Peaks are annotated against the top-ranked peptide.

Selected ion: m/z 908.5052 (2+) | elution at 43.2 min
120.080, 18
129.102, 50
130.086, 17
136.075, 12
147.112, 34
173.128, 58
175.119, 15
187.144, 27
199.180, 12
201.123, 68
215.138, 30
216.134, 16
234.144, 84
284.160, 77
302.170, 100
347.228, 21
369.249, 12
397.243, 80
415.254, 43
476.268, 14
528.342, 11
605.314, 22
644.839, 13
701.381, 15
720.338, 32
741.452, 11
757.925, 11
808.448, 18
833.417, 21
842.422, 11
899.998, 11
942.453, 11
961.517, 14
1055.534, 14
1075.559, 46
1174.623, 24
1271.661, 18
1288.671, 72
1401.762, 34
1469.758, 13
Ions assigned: 147.112: y1 +K, 234.144: y2 +S, 347.228: y3 +I, 476.268: y4 +E, 605.314: y5 +E, 720.338: y6 +D, 833.417: y7 +I, 961.517: y8 +K, 1075.559: y9 +N, 1174.623: y10 +V, 1288.671: y11 +N, 644.839: y11++, 1401.762: y12 +I, 701.381: y12++, 757.925: y13++ +L, 808.448: y14++ +T, 201.123: b2 +SL, 302.170: b3 +T, 415.254: b4 +L, 528.342: b5 +I, 741.452: b7 +NV, 129.102: y1-H2O, 130.086: y1-NH3, 216.134: y2-H2O, 284.160: b3-H2O, 397.243: b4-H2O, 173.128: a2, 899.998: prec-NH3++, 187.144: internal LT-CO, 215.138: internal LT
Assignment: SLTLINVNKIDEEISK (confidence 0.99)
Mods: none | Mass error: -1.7 ppm | Explained intensity: 89% | Bond coverage: 14 of 15 | Measured neutral mass: 1814.996 Da | Residues whose order the peaks leave open: S1-L2

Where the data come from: Digested with trypsin. The peptide ions were fragmented by HCD; the mass spectrometer was Orbitrap Exploris 480.